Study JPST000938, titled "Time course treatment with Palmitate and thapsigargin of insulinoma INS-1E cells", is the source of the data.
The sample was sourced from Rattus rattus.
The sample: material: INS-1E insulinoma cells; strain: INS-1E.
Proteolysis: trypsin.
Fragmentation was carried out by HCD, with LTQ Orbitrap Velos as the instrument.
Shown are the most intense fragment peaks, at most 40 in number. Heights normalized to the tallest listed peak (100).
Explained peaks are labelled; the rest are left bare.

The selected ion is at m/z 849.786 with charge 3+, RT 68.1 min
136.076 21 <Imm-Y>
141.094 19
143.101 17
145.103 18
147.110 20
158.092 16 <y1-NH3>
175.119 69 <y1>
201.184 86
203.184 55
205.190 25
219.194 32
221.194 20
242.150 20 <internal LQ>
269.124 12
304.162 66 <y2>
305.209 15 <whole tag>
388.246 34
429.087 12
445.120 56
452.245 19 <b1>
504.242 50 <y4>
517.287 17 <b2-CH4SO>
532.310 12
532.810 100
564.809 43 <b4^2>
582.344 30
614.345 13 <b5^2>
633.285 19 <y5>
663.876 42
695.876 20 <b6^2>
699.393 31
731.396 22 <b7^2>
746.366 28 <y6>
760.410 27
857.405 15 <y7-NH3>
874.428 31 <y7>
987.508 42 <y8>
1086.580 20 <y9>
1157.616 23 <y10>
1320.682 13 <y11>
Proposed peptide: (+304.21)-M(+15.99)EK(+304.21)DVYAVLQLEAEER
Confidence: very strong, 99%
Monoisotopic mass: 2546.3512 Da
Source protein: Probable ATP-dependent RNA helicase DDX27 (Ddx27, B1H269)
Measured neutral mass: 2546.336 Da
Order not shown by the fragments: E2-D4, A13-E14